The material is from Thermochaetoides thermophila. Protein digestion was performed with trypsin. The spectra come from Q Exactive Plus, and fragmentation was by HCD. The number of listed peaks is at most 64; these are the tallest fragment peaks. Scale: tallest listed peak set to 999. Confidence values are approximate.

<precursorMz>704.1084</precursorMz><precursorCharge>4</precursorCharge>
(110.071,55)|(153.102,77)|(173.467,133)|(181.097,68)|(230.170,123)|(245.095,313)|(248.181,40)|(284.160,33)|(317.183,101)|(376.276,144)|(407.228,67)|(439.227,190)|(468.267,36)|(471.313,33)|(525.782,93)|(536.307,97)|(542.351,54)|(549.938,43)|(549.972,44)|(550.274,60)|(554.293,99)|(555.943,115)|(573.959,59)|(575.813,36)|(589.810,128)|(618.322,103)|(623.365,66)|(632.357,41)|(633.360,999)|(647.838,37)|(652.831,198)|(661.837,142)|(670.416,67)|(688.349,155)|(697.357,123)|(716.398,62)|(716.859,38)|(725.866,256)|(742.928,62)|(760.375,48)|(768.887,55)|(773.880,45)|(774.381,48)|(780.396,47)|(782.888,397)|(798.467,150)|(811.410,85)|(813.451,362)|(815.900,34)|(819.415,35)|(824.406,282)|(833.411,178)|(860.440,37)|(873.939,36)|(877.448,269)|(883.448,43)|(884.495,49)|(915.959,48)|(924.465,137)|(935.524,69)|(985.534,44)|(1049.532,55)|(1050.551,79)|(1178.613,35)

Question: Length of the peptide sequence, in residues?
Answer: It has 24 residues.

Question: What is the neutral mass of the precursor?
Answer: 2812.404 Da. Working: subtract the proton mass 1.00728 from the m/z, then multiply by 4.

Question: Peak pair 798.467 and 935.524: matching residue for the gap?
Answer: Measured gap 137.057 versus residue mass 137.059: a match to histidine (H).

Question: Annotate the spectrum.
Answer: 110.071 imm(H), 230.170 tag ion, 245.095 PM(ox) internal, 317.183 y3 2+, 376.276 y1, 407.228 y5-CH4SO 2+, 439.227 y5 2+, 468.267 b7 2+, 471.313 b3, 525.782 b8 2+, 536.307 y2, 542.351 b4, 554.293 b9 2+, 589.810 b10 2+, 618.322 b11 2+, 633.360 y3, 652.831 b12-H2O 2+, 661.837 b12 2+, 688.349 b13-H2O 2+, 697.357 b13 2+, 716.398 y4-CH4SO, 716.859 b14-H2O 2+, 725.866 b14 2+, 773.880 b15-H2O 2+, 774.381 b15-NH3 2+, 780.396 y4, 782.888 b15 2+, 798.467 b6, 813.451 y5-CH4SO, 824.406 b16-H2O 2+, 833.411 b16 2+, 873.939 b17-H2O 2+, 877.448 y5, 924.465 b18-H2O 2+, 935.524 b7, 985.534 y7-CH4SO, 1049.532 y7, 1050.551 b8, 1178.613 b10

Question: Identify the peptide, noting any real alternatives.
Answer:
#1 (tmt)-ALGAQQHDGAGSAGNTVTAPM(ox)PC(cam)K(tmt) (firm, 99%)

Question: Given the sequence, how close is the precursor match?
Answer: Expected m/z 704.1073; deviation +1.5 ppm.

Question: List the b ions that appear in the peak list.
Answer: b3, b4, b6, b7, b8, b9, b10, b11, b12, b13, b14, b15 and b16.